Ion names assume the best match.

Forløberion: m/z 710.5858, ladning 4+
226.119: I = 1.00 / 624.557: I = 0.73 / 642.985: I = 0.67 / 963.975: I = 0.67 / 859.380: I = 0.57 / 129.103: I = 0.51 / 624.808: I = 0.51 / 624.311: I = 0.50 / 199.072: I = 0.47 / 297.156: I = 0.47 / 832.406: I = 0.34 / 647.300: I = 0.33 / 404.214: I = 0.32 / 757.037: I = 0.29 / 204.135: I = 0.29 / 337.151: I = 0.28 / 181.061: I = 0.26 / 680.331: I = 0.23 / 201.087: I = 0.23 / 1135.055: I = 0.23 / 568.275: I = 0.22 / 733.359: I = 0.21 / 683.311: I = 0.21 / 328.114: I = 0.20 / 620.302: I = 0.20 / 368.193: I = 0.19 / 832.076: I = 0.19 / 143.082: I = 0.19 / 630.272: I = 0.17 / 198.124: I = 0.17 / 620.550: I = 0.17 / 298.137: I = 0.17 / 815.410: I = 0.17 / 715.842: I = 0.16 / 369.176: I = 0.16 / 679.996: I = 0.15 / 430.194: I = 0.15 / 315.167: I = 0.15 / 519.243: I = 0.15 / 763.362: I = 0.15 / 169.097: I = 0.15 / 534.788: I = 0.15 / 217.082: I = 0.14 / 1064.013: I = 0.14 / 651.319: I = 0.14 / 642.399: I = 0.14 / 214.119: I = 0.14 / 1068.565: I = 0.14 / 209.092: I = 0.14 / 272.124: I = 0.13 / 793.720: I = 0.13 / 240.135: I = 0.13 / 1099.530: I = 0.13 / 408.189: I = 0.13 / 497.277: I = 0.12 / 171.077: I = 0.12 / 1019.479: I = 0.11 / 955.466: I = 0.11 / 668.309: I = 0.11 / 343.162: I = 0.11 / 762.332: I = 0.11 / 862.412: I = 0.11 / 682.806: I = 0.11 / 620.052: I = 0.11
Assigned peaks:
y2 +GK: 204.135
y4 +AE: 404.214
y5 +D: 519.243
y6 +Q: 647.300
y7 +D: 762.332
y8 +P: 859.380
y8++: 430.194
y12++: 651.319
y13++ +E: 715.842
y15++ +AK: 815.410
y18++ +PAE: 963.975
y18+++: 642.985
y20++ +AE: 1064.013
y21++ +A: 1099.530
y21+++: 733.359
y22++ +A: 1135.055
y22+++: 757.037
y24+++ +PQ: 832.076
y24++++: 624.311
b2 +ES: 217.082
b17++: 862.412
y1-H2O: 129.103
y3-H2O: 315.167
y6-NH3: 630.272
y18-NH3++: 955.466
b2-H2O: 199.072
b3-H2O: 328.114
internal-AA: 143.082
internal-PA: 169.097
internal-PQ-CO: 198.124
internal-AE: 201.087
internal-AAA: 214.119
internal-PQ: 226.119
internal-AAE: 272.124
internal-PQA: 297.156
internal-AAAE: 343.162
internal-PQAA: 368.193
internal-AAEP: 369.176
internal-PQAAAE: 568.275
y24++++ M+1: 624.557
y24++++ M+2: 624.808
y24+++ M+1: 832.406
Match: ESEPQAAAEPAEAKEGKEKPDQDAEGK
Confidence: 99%
Molecular formula: C117H187N33O49; Theoretical neutral mass: 2838.3155 Da; Error: -0.5 ppm; Share of listed intensity explained: 78%; Source protein: Brain acid soluble protein 1 (BASP1, P80723); Protein's organism: Homo sapiens; Measured neutral mass: 2838.314 Da; Order taken from the database: E1-S2, P4-Q5, A8-E9, P10-E12, A13-K14, G16-K17, E18-K19, A24-E25, G26-K27

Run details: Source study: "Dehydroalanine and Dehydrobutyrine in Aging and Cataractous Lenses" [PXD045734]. The specimen is from Homo sapiens. enzyme=trypsin. Fragmentation was carried out by HCD, with Q Exactive as the instrument.